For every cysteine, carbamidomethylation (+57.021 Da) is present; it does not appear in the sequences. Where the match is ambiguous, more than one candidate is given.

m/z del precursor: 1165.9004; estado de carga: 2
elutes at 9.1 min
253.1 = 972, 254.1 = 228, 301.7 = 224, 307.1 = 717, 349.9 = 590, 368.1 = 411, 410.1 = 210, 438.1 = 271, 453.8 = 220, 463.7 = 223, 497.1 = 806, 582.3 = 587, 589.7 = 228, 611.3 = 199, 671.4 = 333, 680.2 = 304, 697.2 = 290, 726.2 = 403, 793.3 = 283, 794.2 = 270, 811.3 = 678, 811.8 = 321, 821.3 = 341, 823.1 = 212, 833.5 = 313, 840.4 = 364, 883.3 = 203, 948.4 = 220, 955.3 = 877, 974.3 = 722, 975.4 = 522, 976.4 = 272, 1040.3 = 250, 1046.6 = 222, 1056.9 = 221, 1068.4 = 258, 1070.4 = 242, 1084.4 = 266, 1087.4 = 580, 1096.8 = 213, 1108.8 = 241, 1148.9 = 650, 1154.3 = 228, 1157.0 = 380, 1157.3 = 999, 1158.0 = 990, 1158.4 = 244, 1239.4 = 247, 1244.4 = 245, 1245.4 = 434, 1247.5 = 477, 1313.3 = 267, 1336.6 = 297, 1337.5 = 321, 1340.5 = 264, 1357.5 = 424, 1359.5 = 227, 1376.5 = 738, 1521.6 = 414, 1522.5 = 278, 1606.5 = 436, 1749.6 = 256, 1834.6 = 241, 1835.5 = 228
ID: DHDENDNDECLYNDCDCK
Match confidence: almost certain
Elemental formula: C88H127N27O42S3
Theoretical neutral mass: 2329.7794 Da
Precursor error: +2.9 ppm
Bonds covered: 14 of 17
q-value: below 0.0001
Source protein: Uncharacterized protein (Nmar_1445, A9A3S9)
Position in protein: 128-145
Assignments: 253.1 (b2) | 307.1 (y2) | 368.1 (b3) | 497.1 (b4) | 582.3 (y4) | 611.3 (b5) | 697.2 (y5) | 726.2 (b6) | 793.3 (y6-H2O) | 811.3 (y6) | 823.1 (b7-NH3) | 840.4 (b7) | 955.3 (b8) | 974.3 (y7) | 975.4 (y7 13C) | 1040.3 (y16 2+) | 1070.4 (y8-NH3) | 1084.4 (b9) | 1087.4 (y8) | 1157.0 (prec-H2O 2+) | 1244.4 (b10) | 1247.5 (y9) | 1340.5 (b11-NH3) | 1357.5 (b11) | 1359.5 (y10-NH3) | 1376.5 (y10) | 1749.6 (b14) | 1834.6 (y14) | 1835.5 (y14 13C)

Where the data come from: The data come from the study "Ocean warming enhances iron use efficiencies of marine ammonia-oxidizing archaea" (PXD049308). Sample: Nitrosopumilus maritimus SCM1. The study asks how growth temperature and iron availability interact to shape iron requirements and iron use efficiency in the marine ammonia-oxidizing archaeon Nitrosopumilus maritimus SCM1. Cultures were grown at 23, 27 and 32 °C under low-iron (250 nM) and high-iron (1.25 µM) conditions, and whole-cell proteomes were compared. Sample details: strain: SCM1; material: whole cells; medium: trace metal clean medium with 1 mM ammonia. Enzyme used for proteolysis: trypsin. Note that the instrument was Orbitrap Fusion. Fragment m/z values are accurate only to about 0.5.